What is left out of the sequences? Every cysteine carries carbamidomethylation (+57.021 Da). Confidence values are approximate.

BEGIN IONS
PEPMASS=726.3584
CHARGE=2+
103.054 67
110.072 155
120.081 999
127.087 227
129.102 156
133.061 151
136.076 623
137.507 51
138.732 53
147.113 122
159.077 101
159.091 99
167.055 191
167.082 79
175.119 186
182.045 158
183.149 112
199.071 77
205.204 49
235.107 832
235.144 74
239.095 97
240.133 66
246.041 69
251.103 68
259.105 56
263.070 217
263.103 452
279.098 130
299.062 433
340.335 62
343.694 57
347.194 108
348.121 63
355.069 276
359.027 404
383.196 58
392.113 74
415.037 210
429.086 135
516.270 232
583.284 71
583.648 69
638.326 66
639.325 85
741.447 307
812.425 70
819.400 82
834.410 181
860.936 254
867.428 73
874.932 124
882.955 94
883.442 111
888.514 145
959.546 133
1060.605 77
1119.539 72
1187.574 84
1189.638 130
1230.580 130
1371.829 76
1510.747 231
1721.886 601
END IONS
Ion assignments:
147.11 → y_1 +K
347.19 → y_3 +AE
741.45 → y_7
888.51 → y_8 +F
959.55 → y_9 +A
1060.61 → y_10 +T
1189.64 → y_11 +E
263.07 → b_2 +DM[+15.9949]
392.11 → b_3 +E
129.10 → y_1-H2O
199.07 → b_2-CH4SO
120.08 → F immonium
Candidate: DM[+15.9949]ETAFPALLAEK [99%]
Modifications: oxidation on M2 | Calculated monoisotopic mass: 1450.7014 Da | Taxon: Pseudomonas aeruginosa | Precursor neutral mass: 1450.702 Da | Order not fixed by the main ion series: D1-M2, P7-L10, A11-E12

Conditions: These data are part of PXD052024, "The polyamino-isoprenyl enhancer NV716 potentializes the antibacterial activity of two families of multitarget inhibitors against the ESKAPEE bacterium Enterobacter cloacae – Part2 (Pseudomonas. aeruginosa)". The sample under study is from Pseudomonas aeruginosa BWHPSA046. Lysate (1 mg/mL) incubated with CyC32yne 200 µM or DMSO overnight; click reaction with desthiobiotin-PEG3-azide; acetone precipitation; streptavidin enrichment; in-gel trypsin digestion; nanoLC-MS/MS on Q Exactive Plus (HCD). Conditions of this sample: strain: PAO1; material: total cell lysate; extract: streptavidin enrichment of desthiobiotin-clicked proteins. Proteins were digested with trypsin. Spectra were acquired on Q Exactive Plus. These are deconvoluted peaks, so an ion of higher charge, the precursor included, can appear at its 1+ m/z.